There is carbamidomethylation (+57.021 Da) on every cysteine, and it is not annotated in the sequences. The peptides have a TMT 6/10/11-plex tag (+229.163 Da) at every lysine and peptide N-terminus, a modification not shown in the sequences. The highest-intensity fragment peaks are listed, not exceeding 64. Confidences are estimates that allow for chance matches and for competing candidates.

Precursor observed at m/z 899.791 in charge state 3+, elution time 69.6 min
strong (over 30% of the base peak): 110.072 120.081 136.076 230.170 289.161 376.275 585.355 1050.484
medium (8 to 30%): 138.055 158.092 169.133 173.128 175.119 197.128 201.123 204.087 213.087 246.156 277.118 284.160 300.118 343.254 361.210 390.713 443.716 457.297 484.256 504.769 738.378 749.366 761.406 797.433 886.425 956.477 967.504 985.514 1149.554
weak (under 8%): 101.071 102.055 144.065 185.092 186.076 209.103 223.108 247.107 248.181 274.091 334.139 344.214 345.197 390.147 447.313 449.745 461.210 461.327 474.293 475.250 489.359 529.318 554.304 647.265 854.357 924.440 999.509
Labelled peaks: 175.119 y1 +R, 289.161 y3 +GG, 461.210 y5 +GD, 854.357 y8 +YTE, 1050.484 y10 +PV, 1149.554 y11 +V, 344.214 b1 +N, 457.297 b2 +L, 585.355 b3 +Q, 797.433 b5 +PD, 985.514 b7 +TS, 158.092 y1-NH3, 967.504 b7-H2O, 101.071 Q immonium, 102.055 E immonium, 136.076 Y immonium, 230.170 whole tag
Call: NLQPDTSYTVTVVPVYTEGDGGR (confidence 0.99)
Modifications: only the fixed ones | Monoisotopic mass: 2696.3496 Da | Explained intensity: 38% | Backbone bonds with an ion: 11 of 22 | Protein: Collagen alpha-1(XII) chain (COL12A1, Q99715) | Residues: 1902-1924

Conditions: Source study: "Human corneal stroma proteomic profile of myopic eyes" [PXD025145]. Source species: Homo sapiens. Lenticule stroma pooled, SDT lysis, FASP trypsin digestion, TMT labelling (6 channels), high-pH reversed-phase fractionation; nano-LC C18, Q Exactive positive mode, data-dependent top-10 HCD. Conditions of this sample: run type: fraction series; material: corneal stroma tissue (surgical lenticule); clinical group: myopia; tmt channels: low myopia (3 pools) and high myopia (3 pools); fraction: fraction 5. Proteolysis was carried out with trypsin. Fragmentation was carried out by HCD, with Q Exactive as the instrument.